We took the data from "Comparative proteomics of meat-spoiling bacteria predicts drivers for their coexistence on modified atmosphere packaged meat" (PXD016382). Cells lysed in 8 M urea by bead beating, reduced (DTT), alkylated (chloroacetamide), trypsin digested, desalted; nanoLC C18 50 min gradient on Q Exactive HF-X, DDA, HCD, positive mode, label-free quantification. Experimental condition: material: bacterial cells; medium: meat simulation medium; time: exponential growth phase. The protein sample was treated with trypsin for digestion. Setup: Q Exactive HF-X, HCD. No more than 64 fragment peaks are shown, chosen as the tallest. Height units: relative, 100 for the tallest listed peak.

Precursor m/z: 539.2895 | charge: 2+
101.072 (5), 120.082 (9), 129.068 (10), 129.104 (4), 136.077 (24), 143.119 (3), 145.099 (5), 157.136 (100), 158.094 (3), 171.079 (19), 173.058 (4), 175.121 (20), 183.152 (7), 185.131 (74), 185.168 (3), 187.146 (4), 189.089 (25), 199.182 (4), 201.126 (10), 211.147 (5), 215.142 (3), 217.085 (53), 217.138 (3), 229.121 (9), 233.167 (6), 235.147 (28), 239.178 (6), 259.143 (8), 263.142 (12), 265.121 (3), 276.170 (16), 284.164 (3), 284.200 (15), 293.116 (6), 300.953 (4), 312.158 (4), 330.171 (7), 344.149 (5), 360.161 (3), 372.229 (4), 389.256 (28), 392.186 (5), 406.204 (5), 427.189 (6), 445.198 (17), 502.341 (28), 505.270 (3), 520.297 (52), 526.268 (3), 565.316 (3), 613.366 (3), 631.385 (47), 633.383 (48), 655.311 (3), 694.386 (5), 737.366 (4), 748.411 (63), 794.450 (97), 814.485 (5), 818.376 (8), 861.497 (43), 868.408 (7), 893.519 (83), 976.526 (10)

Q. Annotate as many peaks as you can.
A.
158.094,y1-NH3
175.121,y1
189.089,a2
217.085,b2
259.143,y2-NH3
276.170,y2
312.158,b3-H2O
330.171,b3
344.149,int DLD
360.161,int DIM
372.229,y3-NH3
389.256,y3
427.189,b4-H2O
445.198,b4
520.297,y4
633.383,y5
748.411,y6
861.497,y7
976.526,y8

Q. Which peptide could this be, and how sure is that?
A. TDLDIMLTR (near certain)
Probably co-isolated: AIVYELITR, 2+, precursor 539.33. Ions: b2 185.131, b3 284.200, y4 502.341, y5 631.385, y6 794.450, y7 893.519